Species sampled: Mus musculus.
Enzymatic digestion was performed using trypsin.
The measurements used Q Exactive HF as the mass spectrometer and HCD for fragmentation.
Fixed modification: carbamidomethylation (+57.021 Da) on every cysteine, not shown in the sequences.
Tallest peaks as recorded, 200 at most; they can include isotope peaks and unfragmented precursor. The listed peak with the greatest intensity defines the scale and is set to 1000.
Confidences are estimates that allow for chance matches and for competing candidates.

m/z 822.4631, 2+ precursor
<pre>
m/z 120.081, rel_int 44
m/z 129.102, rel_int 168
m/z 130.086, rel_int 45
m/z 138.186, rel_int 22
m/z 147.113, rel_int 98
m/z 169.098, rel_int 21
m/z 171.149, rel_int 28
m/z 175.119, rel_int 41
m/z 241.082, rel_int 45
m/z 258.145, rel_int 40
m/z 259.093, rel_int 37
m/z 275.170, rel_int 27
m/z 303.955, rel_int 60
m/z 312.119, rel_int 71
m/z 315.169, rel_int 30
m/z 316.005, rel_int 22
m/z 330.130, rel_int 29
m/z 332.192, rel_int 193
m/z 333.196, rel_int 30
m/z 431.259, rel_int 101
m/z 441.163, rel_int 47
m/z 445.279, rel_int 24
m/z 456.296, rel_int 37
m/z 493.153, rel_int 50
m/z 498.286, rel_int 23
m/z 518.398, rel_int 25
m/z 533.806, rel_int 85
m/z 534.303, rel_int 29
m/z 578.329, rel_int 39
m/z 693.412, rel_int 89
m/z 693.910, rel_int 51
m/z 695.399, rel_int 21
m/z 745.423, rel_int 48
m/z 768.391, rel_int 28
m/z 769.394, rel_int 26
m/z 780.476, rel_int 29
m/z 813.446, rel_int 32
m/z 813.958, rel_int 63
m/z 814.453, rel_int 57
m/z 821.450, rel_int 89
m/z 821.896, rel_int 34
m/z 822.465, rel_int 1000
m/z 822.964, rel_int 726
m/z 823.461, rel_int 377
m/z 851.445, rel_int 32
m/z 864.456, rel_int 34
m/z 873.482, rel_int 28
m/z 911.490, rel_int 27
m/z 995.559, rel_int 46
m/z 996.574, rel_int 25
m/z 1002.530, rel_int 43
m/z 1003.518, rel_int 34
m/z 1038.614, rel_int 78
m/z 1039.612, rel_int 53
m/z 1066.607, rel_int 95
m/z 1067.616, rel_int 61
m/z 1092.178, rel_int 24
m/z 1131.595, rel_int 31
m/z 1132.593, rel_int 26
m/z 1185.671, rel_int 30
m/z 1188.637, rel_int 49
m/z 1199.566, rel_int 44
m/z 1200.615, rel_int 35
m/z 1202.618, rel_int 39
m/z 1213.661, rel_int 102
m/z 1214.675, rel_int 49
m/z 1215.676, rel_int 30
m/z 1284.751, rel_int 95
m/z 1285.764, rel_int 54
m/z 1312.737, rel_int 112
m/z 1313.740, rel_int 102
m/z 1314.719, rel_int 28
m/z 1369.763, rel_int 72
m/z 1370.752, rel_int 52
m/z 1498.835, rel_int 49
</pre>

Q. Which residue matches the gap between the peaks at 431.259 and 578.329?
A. Gap: 147.070 | Match: phenylalanine (F) | Residue mass: 147.068

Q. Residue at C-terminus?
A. Lysine, i.e. K.

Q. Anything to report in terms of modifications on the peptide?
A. Nope.

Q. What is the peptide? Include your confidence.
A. VVTRGPGLSQAFVGQK - very high

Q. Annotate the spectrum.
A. immonium F 120.081 | y1-H2O 129.102 | y1-NH3 130.086 | y1 147.113 | a2 171.149 | y2-NH3 258.145 | y2 275.170 | y3-NH3 315.169 | y3 332.192 | y3 13C 333.196 | y4 431.259 | b4 456.296 | b10^2 498.286 | b11^2 533.806 | y5 578.329 | b8 780.476 | precursor-H2O^2 813.446 | precursor-NH3^2 813.958 | precursor-NH3^2 13C 814.453 | precursor^2 822.465 | precursor^2 13C 822.964 | precursor^2 13C2 823.461 | y8 864.456 | b10 995.559 | b11 1066.607 | b11 13C 1067.616 | y11 1131.595 | y11 13C 1132.593 | a12 1185.671 | y12 1188.637 | b12 1213.661 | b12 13C 1214.675 | b12 13C2 1215.676 | b13 1312.737 | b13 13C 1313.740 | b14 1369.763

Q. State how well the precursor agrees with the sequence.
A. -2.3 ppm, based on a calculated m/z of 822.4650.

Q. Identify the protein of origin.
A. Filamin-C (Flnc, Q8VHX6), residues 2639 to 2654.

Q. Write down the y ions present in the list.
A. y1, y2, y3, y4, y5, y8, y11 and y12.

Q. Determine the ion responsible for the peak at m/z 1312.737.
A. m/z 1312.737 is b13: the first 13 residues (VVTRGPGLSQAFV), charge 1+.